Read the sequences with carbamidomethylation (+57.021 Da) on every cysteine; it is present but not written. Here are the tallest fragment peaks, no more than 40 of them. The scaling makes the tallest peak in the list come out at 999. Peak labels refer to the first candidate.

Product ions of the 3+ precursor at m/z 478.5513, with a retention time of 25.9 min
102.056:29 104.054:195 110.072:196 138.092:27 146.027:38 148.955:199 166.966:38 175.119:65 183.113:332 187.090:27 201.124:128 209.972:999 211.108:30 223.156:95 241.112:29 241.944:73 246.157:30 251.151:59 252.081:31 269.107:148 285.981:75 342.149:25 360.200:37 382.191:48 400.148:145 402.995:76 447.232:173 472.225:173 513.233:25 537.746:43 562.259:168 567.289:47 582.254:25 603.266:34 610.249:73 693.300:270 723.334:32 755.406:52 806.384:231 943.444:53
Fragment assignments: 102.06 a1, 104.05 immonium M, 110.07 immonium H, 175.12 y1, 201.12 a2, 211.11 b2-H2O, 223.16 internal HI-CO, 241.11 internal MH-CO, 246.16 y2, 251.15 internal HI, 269.11 internal MH, 342.15 b3-H2O, 360.20 y3, 382.19 internal MHI, 400.15 internal MMH, 447.23 y4, 472.23 y8++, 513.23 internal MMHI, 537.75 y9++, 562.26 y5, 603.27 y10++, 610.25 b5-H2O, 693.30 y6, 723.33 b6-H2O, 806.38 y7, 943.44 y8
Matches:
1) EVMMHIMDSNAR, firm
Calculated monoisotopic mass: 1432.6261 Da | Share of listed intensity explained: 55% | Backbone bonds with an ion: 10 of 11 | Taxon: Candidatus Nitrospira

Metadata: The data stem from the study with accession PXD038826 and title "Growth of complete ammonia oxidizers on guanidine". Species of origin: Candidatus Nitrospira inopinata. Cells lysed in urea/thiourea, reduced with DTT, alkylated with iodoacetamide, trypsin digested, desalted on C18 ZipTips; nanoLC-MS on Q Exactive HF, Orbitrap MS 350-1550 m/z at 120,000 resolution. Proteolytic enzyme: trypsin. Spectra were recorded on Q Exactive HF using HCD fragmentation.